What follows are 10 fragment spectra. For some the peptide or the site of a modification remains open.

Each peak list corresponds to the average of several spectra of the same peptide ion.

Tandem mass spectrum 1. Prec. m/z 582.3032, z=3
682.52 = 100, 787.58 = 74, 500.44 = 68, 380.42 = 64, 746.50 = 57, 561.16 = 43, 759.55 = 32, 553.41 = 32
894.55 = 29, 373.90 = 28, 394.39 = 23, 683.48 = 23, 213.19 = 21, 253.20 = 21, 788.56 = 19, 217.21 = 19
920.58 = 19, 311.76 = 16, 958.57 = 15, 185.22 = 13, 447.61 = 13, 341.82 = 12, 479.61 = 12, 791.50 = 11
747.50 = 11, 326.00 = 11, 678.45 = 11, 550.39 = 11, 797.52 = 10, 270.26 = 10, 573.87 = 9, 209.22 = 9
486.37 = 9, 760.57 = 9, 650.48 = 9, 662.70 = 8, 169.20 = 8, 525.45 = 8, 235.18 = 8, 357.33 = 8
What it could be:
- IRPWPHPDPVEVM[Oxidation]R (firm)
PTMs: oxidation on M13
Chemical formula: C79H121N23O20S
Order not fixed by the main ion series: I1-R2, P3-W4, P7-D8, P9-V10, E11-R14
What each peak is: b2-NH3 (253.20), b2 (270.26), b5²⁺ (326.00), y6²⁺ (373.90), b6²⁺ (394.39), b8²⁺ (500.44), a4 (525.45), y4 (550.39), b4 (553.41), b5 (650.48), y6 (746.50), y6 M+1 (747.50), a6 (759.55), b6 (787.58), b6 M+1 (788.56), y8 (958.57)

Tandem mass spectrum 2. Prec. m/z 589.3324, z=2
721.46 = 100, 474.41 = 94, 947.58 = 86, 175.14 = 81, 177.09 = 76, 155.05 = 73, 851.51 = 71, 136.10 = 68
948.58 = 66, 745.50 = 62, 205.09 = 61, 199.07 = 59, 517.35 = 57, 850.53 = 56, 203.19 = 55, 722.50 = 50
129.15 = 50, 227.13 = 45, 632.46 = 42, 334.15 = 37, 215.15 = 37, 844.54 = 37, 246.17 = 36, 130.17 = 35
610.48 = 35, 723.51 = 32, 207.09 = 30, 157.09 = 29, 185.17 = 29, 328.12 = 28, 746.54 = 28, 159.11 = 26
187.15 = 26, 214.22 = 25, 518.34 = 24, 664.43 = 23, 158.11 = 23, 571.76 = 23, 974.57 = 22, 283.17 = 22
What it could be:
- GFEVIDTIKR (firm)
PTMs: none
Chemical formula: C53H88N14O16
Order not fixed by the main ion series: G1-F2, T7-K9
What each peak is: y1-H2O (157.09), y1 (175.14), a2 (177.09), b2-H2O (187.15), b2 (205.09), b3 (334.15), y4 (517.35), y4 M+1 (518.34), y5 (632.46), y6 (745.50), y6 M+1 (746.54), y7 (844.54)

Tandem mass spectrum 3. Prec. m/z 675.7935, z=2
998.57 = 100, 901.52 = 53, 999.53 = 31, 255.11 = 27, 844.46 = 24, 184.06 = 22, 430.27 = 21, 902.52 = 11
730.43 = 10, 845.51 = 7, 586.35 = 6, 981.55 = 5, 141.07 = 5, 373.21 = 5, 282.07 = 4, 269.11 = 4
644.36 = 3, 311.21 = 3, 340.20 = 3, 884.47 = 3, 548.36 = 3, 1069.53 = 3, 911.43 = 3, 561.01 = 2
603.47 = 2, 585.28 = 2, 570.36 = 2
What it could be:
- GGS[Phospho]APGGGSGGVGPTR (firm)
PTMs: phosphorylation on S3
Chemical formula: C50H84N19O23P
Order not fixed by the main ion series: G1-S3, S9-G10, G11-V12, P14-R16
What each peak is: b3-H3PO4 (184.06), b4-H3PO4 (255.11), b3 (282.07), y3 (373.21), y4 (430.27), y6 (586.35), y8 (730.43), y10 (844.46), y10 M+1 (845.51), y11-NH3 (884.47), y11 (901.52), y11 M+1 (902.52), y12-NH3 (981.55), y12 (998.57), y12 M+1 (999.53), y13 (1069.53)

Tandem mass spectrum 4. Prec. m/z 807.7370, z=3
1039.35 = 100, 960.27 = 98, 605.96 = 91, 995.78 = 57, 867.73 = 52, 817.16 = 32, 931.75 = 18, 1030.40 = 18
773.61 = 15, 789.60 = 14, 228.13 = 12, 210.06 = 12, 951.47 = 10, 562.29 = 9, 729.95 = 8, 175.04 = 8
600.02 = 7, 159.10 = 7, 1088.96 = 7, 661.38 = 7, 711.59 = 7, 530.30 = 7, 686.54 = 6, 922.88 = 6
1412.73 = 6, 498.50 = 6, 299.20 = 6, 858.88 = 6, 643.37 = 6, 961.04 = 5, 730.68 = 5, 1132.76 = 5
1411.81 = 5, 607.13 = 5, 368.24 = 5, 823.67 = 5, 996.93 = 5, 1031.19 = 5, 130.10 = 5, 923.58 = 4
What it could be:
- GTSVSAGQTSSSSNGTTAGERPLLR (firm)
PTMs: none
Chemical formula: C96H165N33O40
Order not fixed by the main ion series: G1-T2, S13-R21, P22-L24
What each peak is: b2 (159.10), y1 (175.04), b3-H2O (228.13), y4 (498.50), y13²⁺ (686.54), y14²⁺ (729.95), y15²⁺ (773.61), b9 (789.60), y16²⁺ (817.16), y17²⁺ (867.73), y18²⁺ (931.75), y19-NH3²⁺ or y19-H2O²⁺ (951.47), y19²⁺ (960.27), y20²⁺ (995.78), y21-H2O²⁺ or y21-NH3²⁺ (1030.40), y21²⁺ (1039.35), y22²⁺ (1088.96)

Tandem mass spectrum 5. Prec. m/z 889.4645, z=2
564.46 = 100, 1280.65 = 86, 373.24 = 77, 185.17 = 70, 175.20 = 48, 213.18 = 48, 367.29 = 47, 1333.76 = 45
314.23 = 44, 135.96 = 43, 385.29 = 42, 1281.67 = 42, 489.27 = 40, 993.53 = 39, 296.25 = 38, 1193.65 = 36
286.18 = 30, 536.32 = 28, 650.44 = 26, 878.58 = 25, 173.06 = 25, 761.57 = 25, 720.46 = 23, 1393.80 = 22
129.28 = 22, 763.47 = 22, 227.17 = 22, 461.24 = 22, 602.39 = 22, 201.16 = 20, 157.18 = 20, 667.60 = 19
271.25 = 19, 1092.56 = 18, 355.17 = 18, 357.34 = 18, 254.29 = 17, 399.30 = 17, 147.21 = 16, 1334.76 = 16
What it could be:
- IVTAISTVDDLNYPEK (firm)
PTMs: none
Chemical formula: C79H128N18O28
Order not fixed by the main ion series: I1-V2, P14-E15
What each peak is: imm. Y (135.96), y1 (147.21), a2 (185.17), b2 (213.18), a3 (286.18), b3-H2O (296.25), b3 (314.23), y3-H2O (355.17), a4 (357.34), b4-H2O (367.29), y3 (373.24), b4 (385.29), y4 (536.32), y5 (650.44), y6 (763.47), y7 (878.58), y8 (993.53), y9 (1092.56), y10 (1193.65), y11 (1280.65), y11 M+1 (1281.67), y12 (1393.80)

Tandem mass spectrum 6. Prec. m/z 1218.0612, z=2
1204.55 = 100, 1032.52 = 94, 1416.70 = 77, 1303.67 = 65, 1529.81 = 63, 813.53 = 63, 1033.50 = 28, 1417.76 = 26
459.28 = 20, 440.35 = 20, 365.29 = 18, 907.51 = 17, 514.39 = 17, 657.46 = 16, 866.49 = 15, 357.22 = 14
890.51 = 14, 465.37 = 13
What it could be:
- GMFEDVNIILVGDHGMVGTC[Carbamidomethyl]DR (good)
PTMs: carbamidomethylation on C20
Chemical formula: C102H163N29O34S3
Order not fixed by the main ion series: G1-E4, D5-I8, G12-D13, H14-R22
What each peak is: b4 (465.37), y9 (1032.52), y9 M+1 (1033.50), y11 (1204.55), y12 (1303.67), y13 (1416.70), y13 M+1 (1417.76), y14 (1529.81)

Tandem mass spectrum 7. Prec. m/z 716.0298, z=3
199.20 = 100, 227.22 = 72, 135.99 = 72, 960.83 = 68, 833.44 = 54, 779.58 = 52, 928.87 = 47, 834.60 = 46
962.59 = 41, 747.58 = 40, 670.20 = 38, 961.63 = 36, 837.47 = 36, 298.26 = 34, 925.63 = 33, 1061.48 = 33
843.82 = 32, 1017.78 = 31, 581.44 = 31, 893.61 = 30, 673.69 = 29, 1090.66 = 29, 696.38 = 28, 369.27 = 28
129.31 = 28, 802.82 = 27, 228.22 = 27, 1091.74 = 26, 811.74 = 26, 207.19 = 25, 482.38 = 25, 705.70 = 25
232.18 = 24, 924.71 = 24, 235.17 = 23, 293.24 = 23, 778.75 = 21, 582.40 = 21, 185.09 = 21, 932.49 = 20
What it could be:
- ILAYEFATM[Oxidation]GSLHDVLHGR (firm)
PTMs: oxidation on M9
Chemical formula: C96H148N26O28S
Order not fixed by the main ion series: T8-M9, G10-L12, G18-R19
What each peak is: imm. Y (135.99), y3²⁺ (185.09), a2 (199.20), b2 (227.22), y2 (232.18), b3 (298.26), y3 (369.27), y4 (482.38), y5 (581.44), y12²⁺ (670.20), y6 (696.38), y13²⁺ (705.70), y14²⁺ (778.75), y7 (833.44), y15²⁺ (843.82), y17²⁺ (960.83), y10 (1090.66)

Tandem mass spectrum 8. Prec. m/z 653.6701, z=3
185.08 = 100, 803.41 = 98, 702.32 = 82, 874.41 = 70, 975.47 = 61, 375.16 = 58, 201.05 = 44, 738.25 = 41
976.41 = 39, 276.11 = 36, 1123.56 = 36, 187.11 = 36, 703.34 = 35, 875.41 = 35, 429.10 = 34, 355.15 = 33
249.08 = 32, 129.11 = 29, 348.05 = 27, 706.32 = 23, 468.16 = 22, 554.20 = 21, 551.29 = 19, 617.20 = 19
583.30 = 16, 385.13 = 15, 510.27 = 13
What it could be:
- IASTYSDVFTATVLDVEK (good)
PTMs: none
Chemical formula: C88H139N19O31
Order not fixed by the main ion series: I1-A2, S3-D7, V8-F9, V13-D15, E17-K18
What each peak is: y1-H2O (129.11), b2 (185.08), y2 (276.11), b4-H2O (355.15), y3 (375.16), y6 (702.32), y6 M+1 (703.34), b7 (738.25), y7 (803.41), y8 (874.41), y8 M+1 (875.41), y9 (975.47), y9 M+1 (976.41)

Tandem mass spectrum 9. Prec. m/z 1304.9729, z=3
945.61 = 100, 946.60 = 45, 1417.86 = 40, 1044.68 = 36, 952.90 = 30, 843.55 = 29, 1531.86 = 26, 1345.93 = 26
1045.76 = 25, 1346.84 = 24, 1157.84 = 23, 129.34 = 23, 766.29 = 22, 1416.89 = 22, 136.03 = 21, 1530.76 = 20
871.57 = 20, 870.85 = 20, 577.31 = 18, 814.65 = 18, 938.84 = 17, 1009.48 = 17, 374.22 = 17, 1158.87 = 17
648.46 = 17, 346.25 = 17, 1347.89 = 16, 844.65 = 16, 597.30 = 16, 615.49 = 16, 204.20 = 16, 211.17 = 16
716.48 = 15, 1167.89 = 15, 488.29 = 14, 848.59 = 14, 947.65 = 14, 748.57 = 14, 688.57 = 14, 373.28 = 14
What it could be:
- KWFDEHPEFLSN[Deamidated]PLYIGGDSYAGMIVPTVTSEIAK (good)
PTMs: deamidation on N12
Chemical formula: C181H266N40O55S
Order not fixed by the main ion series: K1-D4, E5-H6, P7-N12, P13-L14, Y15-I16, G17-S20, G23-M24, T28-V29, T30-K35
What each peak is: b4 (577.31), y6 (648.46), b6 (843.55), b6 M+1 (844.65), y8 (848.59), b14²⁺ (871.57), y9 (945.61), y9 M+1 (946.60), b16²⁺ (1009.48), y10 (1044.68), y10 M+1 (1045.76), y11 (1157.84), y11 M+1 (1158.87), b20²⁺ (1167.89), y13 (1345.93), y13 M+1 (1346.84), y14 (1416.89), b12 (1531.86)

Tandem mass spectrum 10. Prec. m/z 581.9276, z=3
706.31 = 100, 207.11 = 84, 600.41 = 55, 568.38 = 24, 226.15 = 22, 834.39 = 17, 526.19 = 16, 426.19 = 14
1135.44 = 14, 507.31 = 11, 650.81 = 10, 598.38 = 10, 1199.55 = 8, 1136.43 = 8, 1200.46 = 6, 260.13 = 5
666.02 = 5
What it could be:
- FSFYDADKPM[Oxidation]YTSR (tentative)
What each peak is: a2 (207.11), y8²⁺ (507.31), y4 (526.19), y10²⁺ (600.41), y10 (1199.55)

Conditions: Source species: Zea mays. Fragmentation used: HCD. Fragments were measured at unit resolution, so match them within 0.5 m/z.